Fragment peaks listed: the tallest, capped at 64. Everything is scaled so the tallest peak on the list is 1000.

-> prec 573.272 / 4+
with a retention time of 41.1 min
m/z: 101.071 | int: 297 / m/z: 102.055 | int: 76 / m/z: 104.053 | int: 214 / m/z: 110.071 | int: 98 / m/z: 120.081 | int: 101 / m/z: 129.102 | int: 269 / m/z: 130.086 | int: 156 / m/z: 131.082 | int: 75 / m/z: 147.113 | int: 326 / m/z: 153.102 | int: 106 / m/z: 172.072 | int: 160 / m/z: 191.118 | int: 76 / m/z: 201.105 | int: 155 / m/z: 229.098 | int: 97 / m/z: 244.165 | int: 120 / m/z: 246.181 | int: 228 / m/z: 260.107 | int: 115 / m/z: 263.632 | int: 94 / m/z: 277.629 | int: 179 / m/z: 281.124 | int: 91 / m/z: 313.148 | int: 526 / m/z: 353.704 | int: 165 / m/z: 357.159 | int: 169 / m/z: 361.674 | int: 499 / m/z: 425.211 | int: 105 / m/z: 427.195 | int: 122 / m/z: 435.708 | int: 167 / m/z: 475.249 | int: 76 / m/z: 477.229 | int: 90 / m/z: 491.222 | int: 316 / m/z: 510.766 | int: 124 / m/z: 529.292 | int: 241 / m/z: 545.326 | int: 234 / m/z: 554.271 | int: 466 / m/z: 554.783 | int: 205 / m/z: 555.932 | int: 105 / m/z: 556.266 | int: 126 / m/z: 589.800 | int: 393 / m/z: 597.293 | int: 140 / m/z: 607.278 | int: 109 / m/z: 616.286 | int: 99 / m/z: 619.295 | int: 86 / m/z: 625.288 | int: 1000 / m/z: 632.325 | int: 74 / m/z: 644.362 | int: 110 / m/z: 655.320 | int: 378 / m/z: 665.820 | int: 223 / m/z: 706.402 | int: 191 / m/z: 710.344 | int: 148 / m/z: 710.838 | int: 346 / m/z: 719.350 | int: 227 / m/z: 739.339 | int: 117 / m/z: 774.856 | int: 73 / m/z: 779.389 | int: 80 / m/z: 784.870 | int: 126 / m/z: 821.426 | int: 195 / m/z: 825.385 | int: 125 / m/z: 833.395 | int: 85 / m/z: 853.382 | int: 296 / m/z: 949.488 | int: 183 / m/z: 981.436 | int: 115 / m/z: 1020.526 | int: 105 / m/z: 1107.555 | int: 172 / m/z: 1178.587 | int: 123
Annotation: y1 = 147.113, y6 = 706.402, y6(2+) = 353.704, y7 = 821.426, y8 = 949.488, y8(2+) = 475.249, y9 = 1020.526, y9(2+) = 510.766, y10 = 1107.555, y11 = 1178.587, y11(2+) = 589.800, y12(2+) = 655.320, y13(2+) = 719.350, y14(2+) = 784.870, y15(2+) = 833.395, y15(3+) = 555.932, b3 = 425.211, b4(2+) = 277.629, b5 = 625.288, b5(2+) = 313.148, b6(2+) = 361.674, b7 = 853.382, b7(2+) = 427.195, b8 = 981.436, b8(2+) = 491.222, y1-18 = 129.102, y1-17 = 130.086, y13-18(2+) = 710.344, y13-17(2+) = 710.838, b5-18 = 607.278, a5 = 597.293, a7 = 825.385, MQ internal = 260.107, PMQ internal = 357.159, immonium Q = 101.071, immonium E = 102.055, immonium M = 104.053, immonium H = 110.071, immonium F = 120.081, y15(3+) isotope = 556.266
Potential peptides:
- MRHEAPMQMASAQDARFGQK	99%
Modifications: none; Elemental formula: C94H152N32O29S3; Bond coverage: 13 of 19; Taxon: Mus musculus; Residues whose order the peaks leave open: M1-H3, A15-Q19

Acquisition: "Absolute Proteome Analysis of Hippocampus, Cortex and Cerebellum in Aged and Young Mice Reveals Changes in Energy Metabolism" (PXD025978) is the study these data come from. Species of origin: Mus musculus. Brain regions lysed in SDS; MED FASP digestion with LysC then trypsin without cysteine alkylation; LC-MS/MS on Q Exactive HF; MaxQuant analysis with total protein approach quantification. Enzyme: trypsin. The fragmentation method was HCD, and the measurements were made on Q Exactive HF.